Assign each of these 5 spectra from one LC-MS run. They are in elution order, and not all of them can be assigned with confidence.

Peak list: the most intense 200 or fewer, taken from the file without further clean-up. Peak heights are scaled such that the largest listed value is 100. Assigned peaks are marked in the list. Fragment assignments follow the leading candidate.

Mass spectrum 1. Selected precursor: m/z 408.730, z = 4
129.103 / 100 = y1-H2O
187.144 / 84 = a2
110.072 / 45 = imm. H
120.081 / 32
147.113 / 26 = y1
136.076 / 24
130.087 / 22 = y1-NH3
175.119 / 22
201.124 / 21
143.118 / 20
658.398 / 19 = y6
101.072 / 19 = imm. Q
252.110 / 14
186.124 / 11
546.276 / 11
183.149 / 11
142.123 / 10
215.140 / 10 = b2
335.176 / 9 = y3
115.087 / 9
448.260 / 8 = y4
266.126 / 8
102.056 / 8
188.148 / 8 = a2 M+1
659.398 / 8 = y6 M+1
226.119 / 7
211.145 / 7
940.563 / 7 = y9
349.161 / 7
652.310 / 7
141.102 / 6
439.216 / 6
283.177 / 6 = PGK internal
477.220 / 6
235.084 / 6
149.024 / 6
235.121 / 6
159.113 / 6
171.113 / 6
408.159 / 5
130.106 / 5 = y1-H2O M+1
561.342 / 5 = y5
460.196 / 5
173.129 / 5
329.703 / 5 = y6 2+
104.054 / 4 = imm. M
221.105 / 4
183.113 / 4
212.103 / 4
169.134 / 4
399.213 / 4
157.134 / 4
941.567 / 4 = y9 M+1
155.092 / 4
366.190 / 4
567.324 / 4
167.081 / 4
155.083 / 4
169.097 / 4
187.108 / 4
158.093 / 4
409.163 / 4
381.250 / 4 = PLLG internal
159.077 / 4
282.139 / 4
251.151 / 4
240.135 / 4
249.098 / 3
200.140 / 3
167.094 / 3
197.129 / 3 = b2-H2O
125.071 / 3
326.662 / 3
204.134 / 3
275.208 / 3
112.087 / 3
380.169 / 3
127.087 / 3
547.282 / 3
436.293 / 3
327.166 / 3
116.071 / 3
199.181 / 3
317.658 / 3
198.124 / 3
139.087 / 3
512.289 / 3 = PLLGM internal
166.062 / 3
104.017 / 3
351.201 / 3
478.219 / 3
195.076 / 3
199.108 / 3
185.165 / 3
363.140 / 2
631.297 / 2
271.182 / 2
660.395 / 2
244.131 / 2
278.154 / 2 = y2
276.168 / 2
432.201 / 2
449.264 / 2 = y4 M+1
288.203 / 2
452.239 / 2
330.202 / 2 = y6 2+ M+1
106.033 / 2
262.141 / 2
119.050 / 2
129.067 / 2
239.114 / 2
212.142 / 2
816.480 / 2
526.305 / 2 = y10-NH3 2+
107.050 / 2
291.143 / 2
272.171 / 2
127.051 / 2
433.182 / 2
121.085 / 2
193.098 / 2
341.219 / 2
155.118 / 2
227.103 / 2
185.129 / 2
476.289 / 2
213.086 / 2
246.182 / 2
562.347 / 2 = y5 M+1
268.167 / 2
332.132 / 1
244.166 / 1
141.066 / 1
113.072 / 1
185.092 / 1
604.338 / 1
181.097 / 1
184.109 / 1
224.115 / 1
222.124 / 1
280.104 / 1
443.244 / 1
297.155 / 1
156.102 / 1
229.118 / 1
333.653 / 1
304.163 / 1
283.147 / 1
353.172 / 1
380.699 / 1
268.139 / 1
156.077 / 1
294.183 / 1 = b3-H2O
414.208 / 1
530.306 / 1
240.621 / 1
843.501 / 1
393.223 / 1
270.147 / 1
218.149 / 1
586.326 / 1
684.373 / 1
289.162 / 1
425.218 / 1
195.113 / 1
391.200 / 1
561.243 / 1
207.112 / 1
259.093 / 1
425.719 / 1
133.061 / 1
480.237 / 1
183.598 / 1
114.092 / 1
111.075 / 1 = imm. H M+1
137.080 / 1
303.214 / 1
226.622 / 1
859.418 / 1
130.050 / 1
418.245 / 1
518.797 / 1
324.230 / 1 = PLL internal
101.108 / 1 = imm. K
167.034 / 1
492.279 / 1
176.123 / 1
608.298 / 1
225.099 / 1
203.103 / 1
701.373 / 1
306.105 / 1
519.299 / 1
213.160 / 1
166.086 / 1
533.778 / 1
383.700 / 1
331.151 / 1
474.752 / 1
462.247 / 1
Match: TIPN[+0.9840]HQPGKPLLGMK - 55%; or TIPNHQ[+0.9840]PGKPLLGMK - 40%

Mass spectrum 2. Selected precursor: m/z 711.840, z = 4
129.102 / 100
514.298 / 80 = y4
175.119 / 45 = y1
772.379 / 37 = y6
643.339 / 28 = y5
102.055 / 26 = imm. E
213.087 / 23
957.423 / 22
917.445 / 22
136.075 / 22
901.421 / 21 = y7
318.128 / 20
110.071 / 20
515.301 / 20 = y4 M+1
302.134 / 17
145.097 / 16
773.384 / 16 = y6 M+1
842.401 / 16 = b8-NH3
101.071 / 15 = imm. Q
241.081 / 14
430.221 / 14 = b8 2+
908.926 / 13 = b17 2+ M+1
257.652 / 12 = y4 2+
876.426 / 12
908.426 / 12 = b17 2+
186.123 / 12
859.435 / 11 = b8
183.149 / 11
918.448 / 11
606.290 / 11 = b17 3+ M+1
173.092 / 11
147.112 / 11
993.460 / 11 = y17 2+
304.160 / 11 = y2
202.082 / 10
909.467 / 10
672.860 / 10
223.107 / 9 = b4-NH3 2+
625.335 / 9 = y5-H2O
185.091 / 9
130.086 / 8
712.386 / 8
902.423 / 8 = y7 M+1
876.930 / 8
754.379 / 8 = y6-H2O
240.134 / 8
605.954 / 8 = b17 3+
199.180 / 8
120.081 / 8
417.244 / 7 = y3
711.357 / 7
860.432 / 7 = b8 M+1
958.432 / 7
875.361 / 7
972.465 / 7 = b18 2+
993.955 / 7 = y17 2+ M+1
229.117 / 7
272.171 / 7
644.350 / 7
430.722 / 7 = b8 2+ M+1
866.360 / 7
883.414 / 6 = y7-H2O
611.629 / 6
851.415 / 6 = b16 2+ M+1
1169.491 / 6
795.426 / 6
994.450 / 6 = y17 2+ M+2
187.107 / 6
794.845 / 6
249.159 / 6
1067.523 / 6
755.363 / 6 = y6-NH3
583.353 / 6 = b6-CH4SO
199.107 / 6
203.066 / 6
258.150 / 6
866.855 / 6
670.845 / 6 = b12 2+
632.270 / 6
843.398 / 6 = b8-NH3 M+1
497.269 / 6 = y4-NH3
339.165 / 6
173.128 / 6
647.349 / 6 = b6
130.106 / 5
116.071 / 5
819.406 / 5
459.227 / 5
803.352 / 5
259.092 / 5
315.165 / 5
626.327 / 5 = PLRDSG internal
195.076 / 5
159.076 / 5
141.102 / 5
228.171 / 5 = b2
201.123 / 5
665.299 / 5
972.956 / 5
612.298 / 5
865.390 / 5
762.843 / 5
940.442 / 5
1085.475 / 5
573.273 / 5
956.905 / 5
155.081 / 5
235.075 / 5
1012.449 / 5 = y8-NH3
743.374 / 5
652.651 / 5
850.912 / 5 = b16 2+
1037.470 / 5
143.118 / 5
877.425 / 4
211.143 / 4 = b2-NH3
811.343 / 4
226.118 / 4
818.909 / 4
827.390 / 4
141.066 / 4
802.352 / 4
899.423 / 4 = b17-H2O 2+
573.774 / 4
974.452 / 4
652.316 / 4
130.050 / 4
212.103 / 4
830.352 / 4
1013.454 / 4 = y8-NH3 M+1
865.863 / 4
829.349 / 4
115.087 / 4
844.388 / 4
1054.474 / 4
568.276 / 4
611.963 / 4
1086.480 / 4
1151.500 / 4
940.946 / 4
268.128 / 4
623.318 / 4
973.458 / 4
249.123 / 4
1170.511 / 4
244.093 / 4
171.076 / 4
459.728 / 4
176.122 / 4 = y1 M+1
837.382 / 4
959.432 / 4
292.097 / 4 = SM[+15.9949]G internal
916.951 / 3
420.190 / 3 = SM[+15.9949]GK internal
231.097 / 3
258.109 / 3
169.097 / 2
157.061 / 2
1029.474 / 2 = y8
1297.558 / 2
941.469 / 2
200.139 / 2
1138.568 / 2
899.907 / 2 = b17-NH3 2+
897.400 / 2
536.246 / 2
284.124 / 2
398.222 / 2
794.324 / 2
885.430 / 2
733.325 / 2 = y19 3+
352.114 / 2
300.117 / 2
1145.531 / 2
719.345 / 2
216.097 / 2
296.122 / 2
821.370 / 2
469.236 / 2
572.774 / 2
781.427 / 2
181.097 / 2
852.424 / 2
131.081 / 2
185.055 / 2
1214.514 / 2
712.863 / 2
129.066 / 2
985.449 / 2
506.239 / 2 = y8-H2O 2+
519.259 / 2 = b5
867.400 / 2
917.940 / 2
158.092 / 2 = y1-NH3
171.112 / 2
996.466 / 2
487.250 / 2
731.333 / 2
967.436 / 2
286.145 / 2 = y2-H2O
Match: KVSM[+15.9949]GKPDPLRDSGTDDQEEEPLER - 99%

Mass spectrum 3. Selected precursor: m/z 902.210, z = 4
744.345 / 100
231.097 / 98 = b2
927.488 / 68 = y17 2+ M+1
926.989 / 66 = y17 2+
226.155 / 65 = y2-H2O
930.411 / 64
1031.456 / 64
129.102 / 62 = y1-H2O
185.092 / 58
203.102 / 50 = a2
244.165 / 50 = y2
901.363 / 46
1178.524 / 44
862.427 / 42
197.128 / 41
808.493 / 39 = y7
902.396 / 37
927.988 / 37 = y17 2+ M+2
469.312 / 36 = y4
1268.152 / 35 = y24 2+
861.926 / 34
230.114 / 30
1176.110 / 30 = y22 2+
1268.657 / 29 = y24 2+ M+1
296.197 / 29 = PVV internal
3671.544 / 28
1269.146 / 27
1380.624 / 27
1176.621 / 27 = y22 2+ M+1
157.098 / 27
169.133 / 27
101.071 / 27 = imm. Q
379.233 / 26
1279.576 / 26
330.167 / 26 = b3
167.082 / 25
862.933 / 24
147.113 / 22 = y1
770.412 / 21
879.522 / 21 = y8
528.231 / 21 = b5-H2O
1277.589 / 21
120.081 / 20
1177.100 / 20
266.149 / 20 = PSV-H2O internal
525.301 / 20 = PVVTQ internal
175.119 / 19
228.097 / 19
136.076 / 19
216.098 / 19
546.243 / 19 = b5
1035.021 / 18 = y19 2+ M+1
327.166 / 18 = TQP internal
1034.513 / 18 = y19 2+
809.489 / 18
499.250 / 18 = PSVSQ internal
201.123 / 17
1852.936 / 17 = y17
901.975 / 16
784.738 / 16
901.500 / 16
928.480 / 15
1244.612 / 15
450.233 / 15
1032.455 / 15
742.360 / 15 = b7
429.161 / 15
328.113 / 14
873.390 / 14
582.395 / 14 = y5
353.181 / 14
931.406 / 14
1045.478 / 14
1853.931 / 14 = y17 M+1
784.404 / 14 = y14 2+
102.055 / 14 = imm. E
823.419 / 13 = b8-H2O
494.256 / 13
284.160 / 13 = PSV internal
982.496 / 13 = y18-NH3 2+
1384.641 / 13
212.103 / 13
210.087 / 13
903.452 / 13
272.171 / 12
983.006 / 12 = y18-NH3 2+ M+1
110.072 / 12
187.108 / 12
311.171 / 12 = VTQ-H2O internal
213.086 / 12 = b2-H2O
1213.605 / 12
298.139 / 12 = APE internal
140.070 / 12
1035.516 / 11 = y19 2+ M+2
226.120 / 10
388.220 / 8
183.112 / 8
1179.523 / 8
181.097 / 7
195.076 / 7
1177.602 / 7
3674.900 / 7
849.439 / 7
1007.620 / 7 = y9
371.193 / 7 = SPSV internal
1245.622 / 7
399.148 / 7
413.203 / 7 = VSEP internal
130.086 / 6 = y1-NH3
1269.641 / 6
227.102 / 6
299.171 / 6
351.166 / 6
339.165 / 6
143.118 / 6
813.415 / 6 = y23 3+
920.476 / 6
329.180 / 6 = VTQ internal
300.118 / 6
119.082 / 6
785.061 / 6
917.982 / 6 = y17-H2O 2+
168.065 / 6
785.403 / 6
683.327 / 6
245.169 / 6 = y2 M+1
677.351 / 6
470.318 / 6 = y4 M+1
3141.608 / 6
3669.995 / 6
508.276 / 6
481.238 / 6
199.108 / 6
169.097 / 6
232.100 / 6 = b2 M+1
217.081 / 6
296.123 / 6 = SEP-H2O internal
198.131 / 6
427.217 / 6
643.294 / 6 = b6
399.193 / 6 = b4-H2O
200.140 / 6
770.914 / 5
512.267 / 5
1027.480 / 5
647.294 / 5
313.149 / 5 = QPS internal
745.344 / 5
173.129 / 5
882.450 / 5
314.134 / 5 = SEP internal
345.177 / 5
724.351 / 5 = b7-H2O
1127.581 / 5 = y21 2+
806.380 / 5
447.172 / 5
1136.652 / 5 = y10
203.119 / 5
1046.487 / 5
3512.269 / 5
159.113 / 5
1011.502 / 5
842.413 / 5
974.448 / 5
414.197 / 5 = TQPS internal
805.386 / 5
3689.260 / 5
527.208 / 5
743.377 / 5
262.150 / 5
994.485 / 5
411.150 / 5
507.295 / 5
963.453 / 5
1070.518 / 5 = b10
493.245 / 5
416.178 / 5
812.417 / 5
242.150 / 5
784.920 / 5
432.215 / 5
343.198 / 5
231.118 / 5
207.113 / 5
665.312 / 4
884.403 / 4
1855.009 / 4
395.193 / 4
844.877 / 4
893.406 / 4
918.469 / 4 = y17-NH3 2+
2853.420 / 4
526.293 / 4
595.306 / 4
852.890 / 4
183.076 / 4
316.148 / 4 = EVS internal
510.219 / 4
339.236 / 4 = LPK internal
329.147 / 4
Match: TEVSEPVVTQPSPSVSQPSTSQSEEKAPELPKPK selected as M+1 - 75%; or TEVSEPVVTQ[+0.9840]PSPSVSQPSTSQSEEKAPELPKPK - 15%

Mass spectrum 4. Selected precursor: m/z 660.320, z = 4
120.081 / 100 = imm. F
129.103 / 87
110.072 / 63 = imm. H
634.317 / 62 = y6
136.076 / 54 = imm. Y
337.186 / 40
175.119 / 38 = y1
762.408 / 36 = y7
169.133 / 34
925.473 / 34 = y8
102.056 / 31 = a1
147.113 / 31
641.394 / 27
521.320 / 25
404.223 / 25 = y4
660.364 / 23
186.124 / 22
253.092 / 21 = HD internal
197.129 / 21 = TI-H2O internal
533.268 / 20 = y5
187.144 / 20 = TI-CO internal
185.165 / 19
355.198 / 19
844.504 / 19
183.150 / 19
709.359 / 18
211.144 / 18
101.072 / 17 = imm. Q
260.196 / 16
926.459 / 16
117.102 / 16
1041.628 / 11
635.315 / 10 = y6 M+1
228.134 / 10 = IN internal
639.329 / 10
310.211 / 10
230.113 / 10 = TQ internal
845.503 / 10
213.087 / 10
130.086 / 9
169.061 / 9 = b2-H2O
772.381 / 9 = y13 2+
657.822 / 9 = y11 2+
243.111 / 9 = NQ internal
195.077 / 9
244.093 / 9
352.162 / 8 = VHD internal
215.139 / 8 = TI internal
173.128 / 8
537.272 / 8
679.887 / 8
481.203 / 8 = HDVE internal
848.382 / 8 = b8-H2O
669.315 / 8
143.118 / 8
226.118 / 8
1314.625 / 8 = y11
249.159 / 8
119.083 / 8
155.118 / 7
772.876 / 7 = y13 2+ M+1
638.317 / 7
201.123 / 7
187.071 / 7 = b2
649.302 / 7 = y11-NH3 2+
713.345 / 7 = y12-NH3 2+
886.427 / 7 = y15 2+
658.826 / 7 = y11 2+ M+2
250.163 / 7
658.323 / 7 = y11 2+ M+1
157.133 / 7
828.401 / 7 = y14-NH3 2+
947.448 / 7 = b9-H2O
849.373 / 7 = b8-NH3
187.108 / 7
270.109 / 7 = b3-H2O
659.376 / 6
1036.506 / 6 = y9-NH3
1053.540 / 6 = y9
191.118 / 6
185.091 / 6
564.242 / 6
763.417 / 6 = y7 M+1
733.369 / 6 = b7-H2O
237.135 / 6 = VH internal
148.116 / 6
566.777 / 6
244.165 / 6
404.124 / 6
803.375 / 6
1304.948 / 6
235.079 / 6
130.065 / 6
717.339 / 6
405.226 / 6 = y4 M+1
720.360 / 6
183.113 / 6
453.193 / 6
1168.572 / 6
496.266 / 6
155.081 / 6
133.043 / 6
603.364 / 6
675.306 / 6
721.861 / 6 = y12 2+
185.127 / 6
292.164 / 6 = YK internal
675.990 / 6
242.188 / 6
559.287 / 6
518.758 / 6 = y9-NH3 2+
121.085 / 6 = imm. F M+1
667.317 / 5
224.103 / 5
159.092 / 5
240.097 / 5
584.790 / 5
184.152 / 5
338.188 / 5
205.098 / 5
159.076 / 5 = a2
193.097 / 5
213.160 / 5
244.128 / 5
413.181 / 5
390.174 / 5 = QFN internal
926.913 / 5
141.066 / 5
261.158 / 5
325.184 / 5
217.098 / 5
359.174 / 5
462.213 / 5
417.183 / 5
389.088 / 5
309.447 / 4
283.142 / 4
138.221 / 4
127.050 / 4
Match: EGTINVHDVETQFNQYKTEAASR selected as M+1 - 90%

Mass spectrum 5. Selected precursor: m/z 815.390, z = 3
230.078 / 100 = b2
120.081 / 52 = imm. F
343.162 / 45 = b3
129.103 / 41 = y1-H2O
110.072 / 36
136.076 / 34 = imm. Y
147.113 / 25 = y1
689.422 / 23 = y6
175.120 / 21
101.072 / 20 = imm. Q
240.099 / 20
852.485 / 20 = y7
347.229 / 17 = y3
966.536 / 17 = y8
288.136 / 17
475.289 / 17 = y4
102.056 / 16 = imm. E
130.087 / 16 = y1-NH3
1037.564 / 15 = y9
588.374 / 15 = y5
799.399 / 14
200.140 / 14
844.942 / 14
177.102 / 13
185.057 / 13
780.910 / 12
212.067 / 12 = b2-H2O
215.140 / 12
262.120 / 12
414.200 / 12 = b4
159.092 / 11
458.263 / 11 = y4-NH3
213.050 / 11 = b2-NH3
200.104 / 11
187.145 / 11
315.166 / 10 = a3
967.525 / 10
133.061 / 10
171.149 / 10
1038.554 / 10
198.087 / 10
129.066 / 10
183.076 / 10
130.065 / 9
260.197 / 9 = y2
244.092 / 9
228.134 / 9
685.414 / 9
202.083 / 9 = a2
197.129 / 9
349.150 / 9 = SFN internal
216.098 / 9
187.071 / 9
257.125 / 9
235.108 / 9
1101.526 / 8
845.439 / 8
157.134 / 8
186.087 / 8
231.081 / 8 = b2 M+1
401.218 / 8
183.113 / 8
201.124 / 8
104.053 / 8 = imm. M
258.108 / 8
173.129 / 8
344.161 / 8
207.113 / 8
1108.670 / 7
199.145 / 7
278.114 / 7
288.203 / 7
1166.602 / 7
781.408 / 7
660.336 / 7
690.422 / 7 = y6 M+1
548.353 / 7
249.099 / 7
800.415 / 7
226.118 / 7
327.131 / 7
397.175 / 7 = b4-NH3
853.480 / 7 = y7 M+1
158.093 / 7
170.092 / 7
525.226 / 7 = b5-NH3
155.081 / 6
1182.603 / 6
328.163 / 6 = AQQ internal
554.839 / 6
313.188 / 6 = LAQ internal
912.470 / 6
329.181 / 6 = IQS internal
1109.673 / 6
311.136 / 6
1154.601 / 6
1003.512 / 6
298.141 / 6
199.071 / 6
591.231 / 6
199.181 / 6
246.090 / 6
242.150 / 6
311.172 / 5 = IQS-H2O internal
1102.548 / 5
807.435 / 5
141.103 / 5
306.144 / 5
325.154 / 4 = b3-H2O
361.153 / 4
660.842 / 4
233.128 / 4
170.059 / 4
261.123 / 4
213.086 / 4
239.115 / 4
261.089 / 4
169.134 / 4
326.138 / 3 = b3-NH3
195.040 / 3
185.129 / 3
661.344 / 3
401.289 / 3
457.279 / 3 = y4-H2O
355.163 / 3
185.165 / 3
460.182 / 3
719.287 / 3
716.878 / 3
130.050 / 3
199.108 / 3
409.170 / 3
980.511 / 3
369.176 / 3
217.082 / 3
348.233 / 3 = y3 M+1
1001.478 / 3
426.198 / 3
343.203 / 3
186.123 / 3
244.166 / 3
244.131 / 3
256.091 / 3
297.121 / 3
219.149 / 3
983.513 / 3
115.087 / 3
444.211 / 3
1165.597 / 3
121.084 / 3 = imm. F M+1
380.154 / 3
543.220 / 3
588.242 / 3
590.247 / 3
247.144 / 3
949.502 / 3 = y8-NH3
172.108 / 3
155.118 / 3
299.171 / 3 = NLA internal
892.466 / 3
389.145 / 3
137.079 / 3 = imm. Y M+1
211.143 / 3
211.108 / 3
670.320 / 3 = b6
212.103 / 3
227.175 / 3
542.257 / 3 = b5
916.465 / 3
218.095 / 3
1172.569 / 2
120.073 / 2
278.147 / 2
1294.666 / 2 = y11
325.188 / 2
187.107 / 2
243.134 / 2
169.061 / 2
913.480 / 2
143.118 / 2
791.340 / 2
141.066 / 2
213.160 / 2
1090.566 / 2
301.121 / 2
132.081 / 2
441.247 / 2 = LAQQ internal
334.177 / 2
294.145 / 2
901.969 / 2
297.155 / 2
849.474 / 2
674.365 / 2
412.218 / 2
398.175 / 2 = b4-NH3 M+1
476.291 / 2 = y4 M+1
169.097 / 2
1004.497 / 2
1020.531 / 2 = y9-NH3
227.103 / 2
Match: DNLAQQSFNMEQANYTIQSLK selected as M+1 - 65%; or DNLAQQSFNMEQ[+0.9840]ANYTIQSLK - 15%; or DNLAQQSFN[+0.9840]MEQANYTIQSLK - 5%

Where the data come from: The sample derives from Homo sapiens. Sample details: strain: ZR-75-1; material: cultured breast cancer cells; health: breast carcinoma cell line; method: label-free LC-MS/MS, Q Exactive. Protein cleavage by trypsin. MS2 fragmentation method: HCD.